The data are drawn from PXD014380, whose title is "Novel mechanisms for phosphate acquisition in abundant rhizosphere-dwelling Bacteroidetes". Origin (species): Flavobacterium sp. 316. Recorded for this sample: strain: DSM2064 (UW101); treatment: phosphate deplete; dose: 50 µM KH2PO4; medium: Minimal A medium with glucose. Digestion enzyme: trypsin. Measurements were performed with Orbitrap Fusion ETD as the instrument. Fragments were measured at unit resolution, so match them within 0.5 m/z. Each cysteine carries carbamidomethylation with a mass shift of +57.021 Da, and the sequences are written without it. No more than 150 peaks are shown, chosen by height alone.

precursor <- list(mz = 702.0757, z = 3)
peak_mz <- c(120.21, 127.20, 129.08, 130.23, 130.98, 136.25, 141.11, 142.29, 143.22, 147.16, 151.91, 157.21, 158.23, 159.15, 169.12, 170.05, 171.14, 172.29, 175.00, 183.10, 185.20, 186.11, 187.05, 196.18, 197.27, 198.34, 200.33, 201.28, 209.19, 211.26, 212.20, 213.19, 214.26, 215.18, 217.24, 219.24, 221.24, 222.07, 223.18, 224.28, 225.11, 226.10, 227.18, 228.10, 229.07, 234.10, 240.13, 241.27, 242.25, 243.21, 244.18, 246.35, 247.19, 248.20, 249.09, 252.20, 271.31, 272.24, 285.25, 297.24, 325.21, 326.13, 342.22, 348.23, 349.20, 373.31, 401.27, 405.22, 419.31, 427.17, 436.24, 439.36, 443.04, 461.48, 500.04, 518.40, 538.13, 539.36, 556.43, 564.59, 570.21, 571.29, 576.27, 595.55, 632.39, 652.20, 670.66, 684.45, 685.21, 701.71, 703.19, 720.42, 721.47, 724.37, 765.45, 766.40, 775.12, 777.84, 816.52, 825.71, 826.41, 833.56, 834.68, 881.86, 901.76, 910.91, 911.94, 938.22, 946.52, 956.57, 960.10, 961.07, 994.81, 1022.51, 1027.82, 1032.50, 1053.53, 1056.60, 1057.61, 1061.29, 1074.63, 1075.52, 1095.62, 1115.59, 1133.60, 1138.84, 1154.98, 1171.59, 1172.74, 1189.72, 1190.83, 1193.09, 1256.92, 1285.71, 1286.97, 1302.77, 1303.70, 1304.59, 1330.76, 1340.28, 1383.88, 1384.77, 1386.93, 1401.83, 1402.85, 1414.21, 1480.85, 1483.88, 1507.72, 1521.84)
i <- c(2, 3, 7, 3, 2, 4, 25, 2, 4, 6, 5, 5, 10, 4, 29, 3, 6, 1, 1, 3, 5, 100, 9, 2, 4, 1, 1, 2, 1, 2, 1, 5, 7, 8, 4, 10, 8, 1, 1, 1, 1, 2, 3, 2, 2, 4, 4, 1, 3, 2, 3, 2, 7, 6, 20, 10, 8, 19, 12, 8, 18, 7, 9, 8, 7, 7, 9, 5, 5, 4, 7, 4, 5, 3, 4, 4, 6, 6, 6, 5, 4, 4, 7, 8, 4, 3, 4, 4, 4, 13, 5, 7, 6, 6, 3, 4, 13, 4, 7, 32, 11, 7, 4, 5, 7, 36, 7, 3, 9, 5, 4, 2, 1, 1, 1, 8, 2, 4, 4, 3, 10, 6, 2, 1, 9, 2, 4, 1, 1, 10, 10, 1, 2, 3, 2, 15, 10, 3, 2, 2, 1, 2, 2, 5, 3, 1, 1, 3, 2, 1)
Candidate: ANIGITFVLDQVIRKSTTK (near certain)
Chemical formula: C94H162N26O28; Theoretical neutral mass: 2103.2052 Da; Explained intensity: 21%; Cleavages seen: 6 of 18; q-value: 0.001
Peak annotations:
147.16,y1
436.24,y4
720.42,y6
833.56,y7
960.10,y17^2
186.11,b2
570.21,b6
169.12,b2-17
158.23,a2
826.41,b15-18^2 or b15-17^2
120.21,imm(F)
834.68,y7 isotope